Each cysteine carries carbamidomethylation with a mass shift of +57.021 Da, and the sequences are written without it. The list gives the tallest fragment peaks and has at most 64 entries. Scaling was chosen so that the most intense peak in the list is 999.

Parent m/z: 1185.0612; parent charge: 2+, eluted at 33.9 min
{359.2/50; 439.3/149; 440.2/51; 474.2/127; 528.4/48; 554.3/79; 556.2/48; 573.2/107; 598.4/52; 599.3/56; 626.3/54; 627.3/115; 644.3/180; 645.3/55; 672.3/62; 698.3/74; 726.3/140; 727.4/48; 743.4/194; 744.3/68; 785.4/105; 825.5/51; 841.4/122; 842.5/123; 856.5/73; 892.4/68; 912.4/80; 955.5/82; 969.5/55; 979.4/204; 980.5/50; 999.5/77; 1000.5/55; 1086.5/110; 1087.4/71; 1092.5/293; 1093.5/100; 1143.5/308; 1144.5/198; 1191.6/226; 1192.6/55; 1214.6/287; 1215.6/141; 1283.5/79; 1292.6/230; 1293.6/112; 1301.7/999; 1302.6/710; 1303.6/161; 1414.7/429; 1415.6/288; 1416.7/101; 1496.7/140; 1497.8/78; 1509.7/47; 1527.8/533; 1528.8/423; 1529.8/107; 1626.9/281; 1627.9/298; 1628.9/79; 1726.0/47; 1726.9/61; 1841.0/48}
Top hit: AVDENDVVLISAGSSAGTEDYTR (very strong, 99%)
Modified residues: none; Error: +2.0 ppm; Share of listed intensity explained: 66%; Bonds covered: 14 of 22
Peak annotations: 1301.7 = y13, 1302.6 = y13 isotope, 1527.8 = y15, 1414.7 = y14, 1143.5 = y11, 1627.9 = y16 isotope, 1415.6 = y14 isotope, 1214.6 = y12, 1626.9 = y16, 1144.5 = y11 isotope, 743.4 = b7, 644.3 = b6, 439.3 = y3, 1215.6 = y12 isotope, 726.3 = b7-17, 842.5 = b8, 841.4 = y7, 627.3 = b6-17, 1086.5 = y10, 955.5 = b9, 912.4 = y8, 554.3 = y4, 999.5 = y9, 1087.4 = y10 isotope, 744.3 = b7 isotope, 1726.9 = y17 isotope, 1000.5 = y9 isotope, 645.3 = b6 isotope, 626.3 = b6-18, 440.2 = y3 isotope, 825.5 = b8-17, 1841.0 = y18, 727.4 = b7-17 isotope, 1726.0 = y17, 1509.7 = y15-18

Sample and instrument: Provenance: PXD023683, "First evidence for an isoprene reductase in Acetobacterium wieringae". Recorded for this sample: organism: enrichment culture (Acetobacterium wieringae and Comamonas sp.); material: cells; medium: H2/bicarbonate minimal medium; treatment: isoprene; time: 10 days. Proteins were subjected to digestion with trypsin. MS/MS on Orbitrap Fusion Lumos, fragmentation by HCD. Fragment masses are of low resolution, good to about 0.5 m/z.